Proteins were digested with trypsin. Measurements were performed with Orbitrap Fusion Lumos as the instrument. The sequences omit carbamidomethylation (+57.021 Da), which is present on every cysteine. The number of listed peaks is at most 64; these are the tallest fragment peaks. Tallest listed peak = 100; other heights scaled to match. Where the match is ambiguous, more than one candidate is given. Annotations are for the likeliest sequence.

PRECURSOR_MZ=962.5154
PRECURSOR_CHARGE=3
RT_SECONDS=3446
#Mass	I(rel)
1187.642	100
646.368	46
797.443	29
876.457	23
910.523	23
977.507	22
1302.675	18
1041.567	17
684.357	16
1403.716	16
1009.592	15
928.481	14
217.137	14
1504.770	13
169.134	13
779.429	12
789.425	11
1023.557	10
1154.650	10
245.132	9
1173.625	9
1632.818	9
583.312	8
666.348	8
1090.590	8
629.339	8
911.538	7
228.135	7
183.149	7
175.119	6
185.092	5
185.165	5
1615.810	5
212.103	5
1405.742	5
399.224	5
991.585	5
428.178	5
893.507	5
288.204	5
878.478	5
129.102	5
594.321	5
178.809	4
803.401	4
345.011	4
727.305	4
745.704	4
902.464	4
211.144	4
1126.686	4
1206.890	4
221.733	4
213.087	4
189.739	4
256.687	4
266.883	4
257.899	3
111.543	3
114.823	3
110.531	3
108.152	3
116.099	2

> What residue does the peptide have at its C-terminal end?
Arginine, written R.

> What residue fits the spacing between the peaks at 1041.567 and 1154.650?
The residue mass of leucine or isoleucine (L/I) is 113.084, which matches the gap of 113.083.

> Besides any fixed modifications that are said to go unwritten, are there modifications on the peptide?
Yes, this peptide has methylation on E20.

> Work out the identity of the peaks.
175.119 is y1; 183.149 is internal-PL-CO; 185.092 is internal-DP-CO; 211.144 is internal-PL; 213.087 is internal-DP; 217.137 is a2; 228.135 is internal-VQ; 245.132 is b2; 288.204 is y2; 399.224 is internal-PLTS; 583.312 is internal-PKDEL; 594.321 is y10++; 629.339 is y5-NH3; 646.368 is y5; 684.357 is internal-PKDELT; 789.425 is y6; 876.457 is y7; 928.481 is b8; 977.507 is y8; 1023.557 is b9-H2O; 1041.567 is b9; 1090.590 is y9; 1154.650 is b10; 1187.642 is y10; 1302.675 is y11; 1403.716 is y12; 1504.770 is y13; 1615.810 is y14-NH3; 1632.818 is y14

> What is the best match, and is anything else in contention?
IMPKDELTILVQTTDPLTSE[Methyl]PFNLR (probable, 90%)

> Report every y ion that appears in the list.
y1, y2, y5, y6, y7, y8, y9, y10, y11, y12, y13 and y14.